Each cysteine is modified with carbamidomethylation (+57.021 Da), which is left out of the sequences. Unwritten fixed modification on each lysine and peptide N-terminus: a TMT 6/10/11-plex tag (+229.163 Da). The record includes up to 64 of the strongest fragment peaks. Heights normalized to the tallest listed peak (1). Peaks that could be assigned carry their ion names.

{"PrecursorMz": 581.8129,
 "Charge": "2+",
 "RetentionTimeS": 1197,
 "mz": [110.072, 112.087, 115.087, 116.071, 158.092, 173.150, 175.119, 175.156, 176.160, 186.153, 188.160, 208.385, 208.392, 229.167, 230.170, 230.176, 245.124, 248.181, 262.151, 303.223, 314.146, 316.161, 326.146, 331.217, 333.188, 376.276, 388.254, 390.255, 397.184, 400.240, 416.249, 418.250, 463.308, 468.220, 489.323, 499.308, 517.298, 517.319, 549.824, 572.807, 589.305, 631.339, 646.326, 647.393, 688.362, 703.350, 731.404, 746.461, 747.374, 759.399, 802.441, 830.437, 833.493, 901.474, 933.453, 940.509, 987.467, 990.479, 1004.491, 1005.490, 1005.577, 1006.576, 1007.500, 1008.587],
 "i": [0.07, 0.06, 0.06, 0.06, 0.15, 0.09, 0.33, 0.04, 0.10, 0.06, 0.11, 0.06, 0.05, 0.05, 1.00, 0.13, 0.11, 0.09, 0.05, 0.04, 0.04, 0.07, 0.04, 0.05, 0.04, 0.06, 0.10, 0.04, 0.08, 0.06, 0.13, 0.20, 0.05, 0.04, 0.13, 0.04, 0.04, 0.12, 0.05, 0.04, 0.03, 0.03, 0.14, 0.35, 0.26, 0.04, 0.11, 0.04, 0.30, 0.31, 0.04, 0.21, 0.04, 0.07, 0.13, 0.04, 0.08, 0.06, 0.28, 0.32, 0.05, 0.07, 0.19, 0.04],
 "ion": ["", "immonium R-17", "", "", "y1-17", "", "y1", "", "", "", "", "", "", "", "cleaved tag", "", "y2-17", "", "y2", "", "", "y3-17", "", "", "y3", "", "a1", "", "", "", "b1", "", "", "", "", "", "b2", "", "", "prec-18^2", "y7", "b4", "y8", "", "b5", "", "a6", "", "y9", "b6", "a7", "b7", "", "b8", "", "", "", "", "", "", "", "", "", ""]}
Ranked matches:
#1 WTGGGAAASR: 99%
Elemental formula: C47[13C]4H80N15[15N]O15
Theoretical neutral mass: 1161.6094 Da
Mass error: +1.6 ppm
Intensity explained: 49%
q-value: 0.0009
Observed mass: 1161.611 Da
Termini: one end was not made by the enzyme

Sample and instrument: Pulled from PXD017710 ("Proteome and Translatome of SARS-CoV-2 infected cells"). The sample derives from Homo sapiens. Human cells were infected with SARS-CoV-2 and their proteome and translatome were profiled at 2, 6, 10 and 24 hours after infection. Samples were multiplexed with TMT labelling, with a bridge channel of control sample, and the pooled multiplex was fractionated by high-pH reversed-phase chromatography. Recorded for this sample: run type: fraction series; material: cells; fraction: 6. Protease for the digest: trypsin. Which instrument and fragmentation? Q Exactive HF and HCD.